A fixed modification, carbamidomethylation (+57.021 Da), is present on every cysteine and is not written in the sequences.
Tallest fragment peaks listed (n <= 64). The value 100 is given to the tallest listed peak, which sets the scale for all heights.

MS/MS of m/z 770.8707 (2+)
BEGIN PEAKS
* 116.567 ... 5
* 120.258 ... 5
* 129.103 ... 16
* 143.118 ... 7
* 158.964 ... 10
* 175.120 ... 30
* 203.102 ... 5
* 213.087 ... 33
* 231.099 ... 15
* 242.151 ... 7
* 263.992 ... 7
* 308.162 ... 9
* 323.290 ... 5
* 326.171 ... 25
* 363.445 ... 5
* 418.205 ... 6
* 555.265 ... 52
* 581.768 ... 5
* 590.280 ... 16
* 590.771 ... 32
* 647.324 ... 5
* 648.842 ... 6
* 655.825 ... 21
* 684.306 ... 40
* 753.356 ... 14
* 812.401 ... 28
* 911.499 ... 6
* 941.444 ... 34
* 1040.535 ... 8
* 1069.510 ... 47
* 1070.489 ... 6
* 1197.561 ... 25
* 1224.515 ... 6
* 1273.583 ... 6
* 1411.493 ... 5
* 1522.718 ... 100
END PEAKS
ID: ETIQQEKEHNER, 0.99
Mods: none
Elemental formula: C62H101N21O25
Bond coverage: 9 of 11
Precursor neutral mass: 1539.727 Da
Peak labels:
175.12 → y(1)
203.10 → a(2)
213.09 → b(2)-H2O
231.10 → b(2)
242.15 → internal IQ
326.17 → b(3)-H2O
418.21 → y(3)
555.27 → y(4)
590.28 → y(9)-H2O 2+
590.77 → y(9)-NH3 2+
655.83 → y(10) 2+
684.31 → y(5)
812.40 → y(6)
941.44 → y(7)
1069.51 → y(8)
1197.56 → y(9)

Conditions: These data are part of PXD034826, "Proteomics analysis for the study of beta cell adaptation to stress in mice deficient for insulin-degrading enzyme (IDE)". The sample analysed here came from Mus musculus. Conditions of this sample: strain: NOD; material: pancreatic islets. Protein digestion was performed with trypsin. The instrument was timsTOF. The peak lists were processed by MaxQuant, which moves fragments of known charge to their 1+ m/z.